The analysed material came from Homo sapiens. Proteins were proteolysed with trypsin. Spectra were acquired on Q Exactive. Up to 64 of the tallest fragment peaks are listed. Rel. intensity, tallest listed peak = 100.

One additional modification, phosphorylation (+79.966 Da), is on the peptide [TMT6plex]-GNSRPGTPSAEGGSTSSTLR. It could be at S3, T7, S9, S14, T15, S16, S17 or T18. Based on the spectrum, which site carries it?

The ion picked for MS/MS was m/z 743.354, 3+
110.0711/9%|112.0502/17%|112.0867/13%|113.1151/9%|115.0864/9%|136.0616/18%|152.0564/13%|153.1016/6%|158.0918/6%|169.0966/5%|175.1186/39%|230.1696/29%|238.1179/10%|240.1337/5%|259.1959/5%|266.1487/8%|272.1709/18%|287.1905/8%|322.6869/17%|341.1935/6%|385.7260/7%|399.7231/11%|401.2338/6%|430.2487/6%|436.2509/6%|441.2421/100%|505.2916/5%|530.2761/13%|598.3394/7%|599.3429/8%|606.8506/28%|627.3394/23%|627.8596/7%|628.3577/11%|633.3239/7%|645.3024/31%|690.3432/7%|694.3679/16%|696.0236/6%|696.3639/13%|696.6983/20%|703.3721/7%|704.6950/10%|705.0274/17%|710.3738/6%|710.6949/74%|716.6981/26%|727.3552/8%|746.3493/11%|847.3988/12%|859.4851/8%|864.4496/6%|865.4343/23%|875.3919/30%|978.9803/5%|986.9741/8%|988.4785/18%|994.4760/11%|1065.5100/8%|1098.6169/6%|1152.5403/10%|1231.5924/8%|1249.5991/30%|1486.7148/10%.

The modification is located at T7, i.e. [TMT6plex]-GNSRPGT[Phospho]PSAEGGSTSSTLR. Localization to T7 is in line with y12 at 1152.5403 and y13 at 1249.5991; localization to S9 is not. The assignment to T7 agrees with b4^2 at 322.6869 and b6^2 at 399.7231, while the assignment to S3 does not. Agreement with y10 at 994.4760, y12 at 1152.5403 and y13 at 1249.5991 is found for T7 but not for S14.

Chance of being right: 0.99
Peak labels:
175.1186 → y1
865.4343 → y9
994.4760 → y10
1065.5100 → y11
1152.5403 → y12
1249.5991 → y13
287.1905 → b1
401.2338 → b2
322.6869 → b4^2
399.7231 → b6^2
158.0918 → y1-NH3
1231.5924 → y13-H2O
1486.7148 → y16-H3PO4
627.3394 → b4-NH3
441.2421 → b7-H3PO4^2
633.3239 → b11-H3PO4^2
690.3432 → b13-H3PO4^2
259.1959 → a1
710.6949 → p-H3PO4^3
341.1935 → internal-SRP
112.0867 → imm. R-NH3
230.1696 → whole tag